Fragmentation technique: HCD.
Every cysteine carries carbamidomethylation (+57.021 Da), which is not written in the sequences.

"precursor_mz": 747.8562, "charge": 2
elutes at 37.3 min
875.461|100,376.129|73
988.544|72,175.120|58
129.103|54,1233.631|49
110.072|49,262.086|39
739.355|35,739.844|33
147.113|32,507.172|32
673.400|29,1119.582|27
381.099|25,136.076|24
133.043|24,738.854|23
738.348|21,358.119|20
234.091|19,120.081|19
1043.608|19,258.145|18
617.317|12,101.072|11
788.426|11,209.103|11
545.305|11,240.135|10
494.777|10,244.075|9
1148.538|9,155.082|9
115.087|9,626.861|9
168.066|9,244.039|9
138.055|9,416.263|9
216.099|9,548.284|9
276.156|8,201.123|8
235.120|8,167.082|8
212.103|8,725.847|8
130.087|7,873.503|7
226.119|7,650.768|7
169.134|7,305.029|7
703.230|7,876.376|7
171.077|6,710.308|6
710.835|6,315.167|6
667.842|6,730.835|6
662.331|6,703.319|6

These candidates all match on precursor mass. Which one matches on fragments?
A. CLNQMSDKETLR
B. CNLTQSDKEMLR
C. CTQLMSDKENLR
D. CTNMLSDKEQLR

Answer: D

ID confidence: near certain
Ion assignments: 101.072: immonium Q, 133.043: a1, 175.120: y1, 201.123: LS internal, 216.099: TN internal, 234.091: a2, 240.135: KE-H2O internal, 244.075: b2-H2O, 258.145: KE internal, 262.086: b2, 358.119: b3-H2O, 376.129: b3, 416.263: y3, 494.777: y8^2, 507.172: b4, 545.305: y4, 617.317: y10^2, 667.842: y11^2, 673.400: y5, 738.854: p-H2O^2, 739.355: p-H2O^2 M+1, 788.426: y6, 875.461: y7, 988.544: y8, 1119.582: y9, 1233.631: y10